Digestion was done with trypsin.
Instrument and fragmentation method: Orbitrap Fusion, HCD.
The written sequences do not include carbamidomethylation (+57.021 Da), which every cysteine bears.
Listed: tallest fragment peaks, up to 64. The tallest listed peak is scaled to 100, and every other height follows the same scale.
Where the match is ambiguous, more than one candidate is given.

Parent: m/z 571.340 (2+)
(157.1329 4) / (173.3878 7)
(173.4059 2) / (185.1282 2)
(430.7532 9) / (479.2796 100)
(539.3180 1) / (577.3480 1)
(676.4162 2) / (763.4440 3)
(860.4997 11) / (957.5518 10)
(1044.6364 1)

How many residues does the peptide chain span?
11 residues long.

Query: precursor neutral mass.
(m/z − 1.00728) × 2 = 1140.665 Da.

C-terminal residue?
That is arginine (R).

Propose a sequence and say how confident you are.
ALPPSVFAAIR
Confidence: 0.99

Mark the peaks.
y9++ 479.2796
y8+ 860.4997
y9+ 957.5518
y8++ 430.7532
a2+ 157.1329
y7+ 763.4440
b2+ 185.1282
y6+ 676.4162
y5+ 577.3480

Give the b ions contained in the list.
b2.